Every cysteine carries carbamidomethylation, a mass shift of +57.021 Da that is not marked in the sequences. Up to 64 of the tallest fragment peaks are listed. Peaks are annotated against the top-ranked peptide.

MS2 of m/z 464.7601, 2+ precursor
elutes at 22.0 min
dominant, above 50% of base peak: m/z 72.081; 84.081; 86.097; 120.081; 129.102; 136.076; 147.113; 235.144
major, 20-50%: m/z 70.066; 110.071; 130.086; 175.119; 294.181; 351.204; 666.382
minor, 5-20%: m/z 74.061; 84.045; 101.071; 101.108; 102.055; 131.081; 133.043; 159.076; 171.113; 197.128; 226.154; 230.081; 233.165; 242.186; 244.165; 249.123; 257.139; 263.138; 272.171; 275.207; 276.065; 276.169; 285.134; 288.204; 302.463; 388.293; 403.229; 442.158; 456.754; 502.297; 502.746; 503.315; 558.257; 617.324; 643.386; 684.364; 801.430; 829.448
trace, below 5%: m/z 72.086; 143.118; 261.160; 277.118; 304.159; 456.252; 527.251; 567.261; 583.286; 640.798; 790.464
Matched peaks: y1 147.113 | y2 275.207 | y3 388.293 | y4 503.315 | y5 666.382 | y6 829.448 | b2 263.138 | y1-18 129.102 | y1-17 130.086 | a2 235.144 | internal IK 242.186 | internal YYD 442.158 | imm V 72.081 | imm K-17 84.081 | imm L/I 86.097 | imm K 101.108 | imm Y 136.076
Peptide call: VYYDIKK - secure, 99%
Modified residues: none | Calculated mass: 927.5066 Da | Share of listed intensity explained: 59% | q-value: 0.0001 | Stretches of unproven order: none

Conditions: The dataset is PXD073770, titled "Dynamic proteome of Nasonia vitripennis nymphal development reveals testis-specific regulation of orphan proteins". Species of origin: Nasonia vitripennis. Digestion of the proteins employed trypsin. Tandem mass spectra were obtained on Q Exactive HF.